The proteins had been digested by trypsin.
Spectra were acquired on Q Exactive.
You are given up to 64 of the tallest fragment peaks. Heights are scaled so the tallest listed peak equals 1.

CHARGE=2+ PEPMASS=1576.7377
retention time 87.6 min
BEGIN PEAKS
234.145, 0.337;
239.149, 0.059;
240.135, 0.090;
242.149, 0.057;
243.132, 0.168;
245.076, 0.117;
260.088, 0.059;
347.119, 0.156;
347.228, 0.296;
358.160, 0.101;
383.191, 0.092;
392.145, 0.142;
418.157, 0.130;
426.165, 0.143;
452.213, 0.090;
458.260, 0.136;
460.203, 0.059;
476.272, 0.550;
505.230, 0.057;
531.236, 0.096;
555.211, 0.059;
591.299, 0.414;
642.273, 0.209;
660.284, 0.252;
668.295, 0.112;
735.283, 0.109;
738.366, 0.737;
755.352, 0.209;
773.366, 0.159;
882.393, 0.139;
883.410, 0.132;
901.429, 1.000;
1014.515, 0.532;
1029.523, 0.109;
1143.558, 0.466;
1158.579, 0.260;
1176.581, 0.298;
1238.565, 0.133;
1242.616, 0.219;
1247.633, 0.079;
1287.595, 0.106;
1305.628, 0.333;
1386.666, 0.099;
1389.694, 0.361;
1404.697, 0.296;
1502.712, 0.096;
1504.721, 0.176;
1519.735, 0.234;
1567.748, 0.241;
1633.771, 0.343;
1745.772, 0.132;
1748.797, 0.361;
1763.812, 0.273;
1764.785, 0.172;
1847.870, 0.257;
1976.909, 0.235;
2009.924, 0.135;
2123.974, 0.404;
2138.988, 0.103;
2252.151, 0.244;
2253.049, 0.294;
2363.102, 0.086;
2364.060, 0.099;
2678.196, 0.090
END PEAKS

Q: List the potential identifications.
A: {"ELASSGDIQKFEVDEDFVELYFDELSK": "90%"}

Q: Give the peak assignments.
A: y2 = 234.145, int. IQ = 242.149, b2 = 243.132, int. DE = 245.076, int. SGD = 260.088, int. SSGD = 347.119, y3 = 347.228, int. DEL = 358.160, b4-H2O = 383.191, int. EDF = 392.145, int. YFD = 426.165, y4-H2O = 458.260, y4 = 476.272, int. FDEL = 505.230, int. YFDE = 555.211, y5 = 591.299, b7-H2O = 642.273, b7 = 660.284, y6 = 738.366, b8-H2O = 755.352, b8 = 773.366, b16²⁺ = 882.393, b9-H2O = 883.410, b9 = 901.429, y8 = 1014.515, b10 = 1029.523, y9 = 1143.558, b11-H2O = 1158.579, b11 = 1176.581, y10 = 1242.616, b12 = 1305.628, b13-H2O = 1386.666, y11 = 1389.694, b13 = 1404.697, b14-NH3 = 1502.712, y12 = 1504.721, b14 = 1519.735, precursor-H2O²⁺ = 1567.748, y13 = 1633.771, b16-H2O = 1745.772, y14 = 1748.797, b16 = 1763.812, y15 = 1847.870, y16 = 1976.909, b18 = 2009.924, y17 = 2123.974, b19 = 2138.988, y19-NH3 = 2363.102

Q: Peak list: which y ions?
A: y2, y3, y4, y5, y6, y8, y9, y10, y11, y12, y13, y14, y15, y16 and y17.